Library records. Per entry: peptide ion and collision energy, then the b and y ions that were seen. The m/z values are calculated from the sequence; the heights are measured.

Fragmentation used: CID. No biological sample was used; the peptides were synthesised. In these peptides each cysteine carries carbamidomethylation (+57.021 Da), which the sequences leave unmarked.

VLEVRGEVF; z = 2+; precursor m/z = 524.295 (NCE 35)
166.086=22 y_1
213.160=25 b_2
265.155=20 y_2
299.190=2 b_5²⁺
304.164=1 y_5²⁺
327.700=2 b_6²⁺
342.202=10 b_3
353.698=1 y_6²⁺
392.222=12 b_7²⁺
394.197=4 y_3
418.219=9 y_7²⁺
441.271=51 b_4
451.219=8 y_4
474.761=16 y_8²⁺
597.372=16 b_5
607.320=17 y_5
654.393=4 b_6
706.388=27 y_6
783.436=51 b_7
835.431=91 y_7
882.504=100 b_8
948.515=6 y_8

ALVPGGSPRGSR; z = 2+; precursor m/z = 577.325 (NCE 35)
185.128=5 b_2
284.197=2 b_3
319.172=3 y_3
358.694=1 y_7²⁺
418.243=4 b_9²⁺
435.731=100 y_9²⁺
485.265=19 y_10²⁺
541.807=1 y_11²⁺
773.401=3 y_8
835.478=4 b_9
870.454=31 y_9
979.532=3 b_11

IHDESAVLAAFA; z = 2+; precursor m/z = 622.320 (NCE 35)
237.123=15 y_2
308.160=4 y_3
379.198=4 y_4
433.224=4 b_8²⁺
468.743=17 b_9²⁺
492.282=9 y_5
495.220=5 b_4
504.261=67 b_10²⁺
565.777=2 y_11²⁺
577.796=100 b_11²⁺
582.252=2 b_5
591.350=7 y_6
653.289=2 b_6
752.357=15 b_7
865.441=14 b_8
936.479=17 b_9
1007.516=49 b_10

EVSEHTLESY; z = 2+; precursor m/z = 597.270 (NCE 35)
182.081=34 y_1
229.118=6 b_2
269.113=100 y_2
316.150=1 b_3
398.156=20 y_3
398.695=3 b_7²⁺
445.193=2 b_4
463.217=2 b_8²⁺
483.214=11 y_8²⁺
506.733=39 b_9²⁺
511.240=3 y_4
532.748=2 y_9²⁺
582.252=4 b_5
612.288=2 y_5
683.299=3 b_6
749.346=4 y_6
796.384=27 b_7
878.389=3 y_7
925.426=93 b_8
965.421=30 y_8
1012.458=39 b_9

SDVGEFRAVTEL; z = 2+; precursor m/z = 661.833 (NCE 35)
203.066=5 b_2
261.145=6 y_2
302.135=5 b_3
344.703=4 y_6²⁺
359.156=2 b_4
362.192=37 y_3
431.706=2 b_8²⁺
461.261=3 y_4
481.241=3 b_9²⁺
488.199=11 b_5
531.764=8 b_10²⁺
532.298=8 y_5
560.803=16 y_10²⁺
596.286=65 b_11²⁺
618.317=3 y_11²⁺
635.267=6 b_6
688.399=12 y_6
791.368=10 b_7
835.467=21 y_7
862.405=8 b_8
961.474=100 b_9
964.510=5 y_8
1021.531=19 y_9
1062.521=33 b_10
1120.600=1 y_10
1191.564=5 b_11

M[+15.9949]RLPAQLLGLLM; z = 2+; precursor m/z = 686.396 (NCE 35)
263.142=8 y_2
304.144=1 b_2
413.734=1 b_7²⁺
417.228=4 b_3
433.248=2 y_4
470.276=2 b_8²⁺
498.787=29 b_9²⁺
546.332=5 y_5
555.329=100 b_10²⁺
585.318=2 b_5
611.871=69 b_11²⁺
659.416=3 y_6
713.376=3 b_6
826.460=4 b_7
939.544=11 b_8
955.565=3 y_9
996.566=6 b_9
1068.649=1 y_10
1109.650=17 b_10

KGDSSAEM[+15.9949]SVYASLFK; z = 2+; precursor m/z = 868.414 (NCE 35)
294.181=21 y_2
301.151=14 b_3
407.265=7 y_3
494.297=29 y_4
546.252=14 b_6
565.334=21 y_5
586.250=14 b_11²⁺
665.285=7 b_13²⁺
675.294=36 b_7
718.342=14 y_13²⁺
728.398=64 y_6
795.361=14 b_15²⁺
804.367=29 y_15²⁺
822.330=14 b_8
827.466=100 y_7
909.362=7 b_9
914.498=36 y_8
1008.430=43 b_10
1061.534=36 y_9
1171.494=29 b_11
1190.576=29 y_10
1242.531=21 b_12
1261.613=21 y_11
1329.563=14 b_13
1348.645=14 y_12
1435.677=29 y_13
1442.647=29 b_14
1589.715=29 b_15
1607.726=21 y_15

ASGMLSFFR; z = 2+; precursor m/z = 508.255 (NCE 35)
159.076=6 b_2
175.119=4 y_1
216.098=6 b_3
322.187=16 y_2
335.190=1 y_5²⁺
347.138=22 b_4
400.710=2 y_6²⁺
429.221=11 y_7²⁺
460.222=49 b_5
469.256=36 y_3
472.737=10 y_8²⁺
547.254=14 b_6
556.288=100 y_4
669.372=83 y_5
694.323=5 b_7
800.412=7 y_6
841.391=6 b_8
857.434=45 y_7
944.466=2 y_8

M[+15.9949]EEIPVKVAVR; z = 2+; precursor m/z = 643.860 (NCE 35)
277.085=14 b_2
345.224=8 y_3
384.758=8 y_7²⁺
406.128=35 b_3
441.300=4 y_8²⁺
444.293=10 y_4
471.752=2 b_8²⁺
505.821=6 y_9²⁺
507.270=1 b_9²⁺
519.212=15 b_4
556.805=8 b_10²⁺
570.343=4 y_10²⁺
572.388=7 y_5
616.265=6 b_5
671.456=5 y_6
715.333=2 b_6
768.509=100 y_7
881.593=21 y_8
942.496=4 b_8
1010.636=7 y_9
1013.534=4 b_9
1112.602=2 b_10
1139.678=2 y_10

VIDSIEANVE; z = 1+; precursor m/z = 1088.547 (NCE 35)
528.303=2 b_5
561.251=3 y_5
657.345=5 b_6
728.383=8 b_7
842.425=15 b_8
876.395=1 y_8
941.494=100 b_9

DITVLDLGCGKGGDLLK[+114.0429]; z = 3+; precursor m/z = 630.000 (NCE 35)
229.118=8 b_2
261.156=1 y_1
330.166=4 b_3
358.701=1 y_6²⁺
374.240=1 y_2
422.748=2 y_7²⁺
429.234=6 b_4
451.259=6 y_8²⁺
487.324=1 y_3
531.274=7 y_9²⁺
542.318=5 b_5
559.785=9 y_10²⁺
586.803=6 b_11²⁺
602.351=13 y_4
615.313=6 b_12²⁺
616.327=11 y_11²⁺
643.824=3 b_13²⁺
657.345=3 b_6
659.372=2 y_5
673.840=19 y_12²⁺
701.338=1 b_14²⁺
716.394=1 y_6
730.382=42 y_13²⁺
770.429=4 b_7
779.917=31 y_14²⁺
814.422=3 b_16²⁺
827.451=7 b_8
830.440=100 y_15²⁺
844.489=4 y_7
886.982=3 y_16²⁺
901.510=2 y_8
987.482=1 b_9